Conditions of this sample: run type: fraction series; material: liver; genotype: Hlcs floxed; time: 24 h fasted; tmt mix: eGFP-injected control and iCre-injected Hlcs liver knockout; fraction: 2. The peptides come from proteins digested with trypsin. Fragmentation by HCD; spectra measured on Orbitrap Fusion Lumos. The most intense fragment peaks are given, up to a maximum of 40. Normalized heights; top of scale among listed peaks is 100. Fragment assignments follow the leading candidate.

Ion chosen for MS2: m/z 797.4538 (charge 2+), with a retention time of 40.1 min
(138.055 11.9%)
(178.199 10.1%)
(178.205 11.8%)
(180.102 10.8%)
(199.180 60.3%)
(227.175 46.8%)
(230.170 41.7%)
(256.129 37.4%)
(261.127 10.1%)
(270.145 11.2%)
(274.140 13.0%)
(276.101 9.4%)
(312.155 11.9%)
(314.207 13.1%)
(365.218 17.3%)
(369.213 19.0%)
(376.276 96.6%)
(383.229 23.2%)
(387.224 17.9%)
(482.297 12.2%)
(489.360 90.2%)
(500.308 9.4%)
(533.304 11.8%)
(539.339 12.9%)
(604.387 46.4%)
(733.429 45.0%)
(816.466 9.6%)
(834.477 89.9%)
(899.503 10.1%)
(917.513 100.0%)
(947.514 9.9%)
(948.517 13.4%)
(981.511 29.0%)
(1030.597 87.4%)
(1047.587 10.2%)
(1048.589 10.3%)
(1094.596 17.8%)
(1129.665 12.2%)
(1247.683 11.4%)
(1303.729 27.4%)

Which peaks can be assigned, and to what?
a2 199.180
b2 227.175
intact tag 230.170
int SSV-H2O 256.129
int IM[+15.9949] 261.127
int SSV 274.140
b3 314.207
y1 376.276
b4-H2O 383.229
int ISSV 387.224
b5-H2O 482.297
y2 489.360
b5 500.308
y3 604.387
y4 733.429
y5-H2O 816.466
y5 834.477
y6-CH4SO 917.513
y6 981.511
y7-CH4SO 1030.597
y7 1094.596
y8-CH4SO 1129.665
y10-CH4SO 1303.729

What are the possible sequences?
IISSVIM[+15.9949]TEDIK[+229.1629] [firm, 99%]

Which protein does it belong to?
Eukaryotic translation initiation factor 4 gamma 1 (Eif4g1, Q6NZJ6), residues 719 to 730.

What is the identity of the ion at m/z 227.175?
m/z 227.175 is labelled b2, which refers to the first 2 residues (II), charge 1+.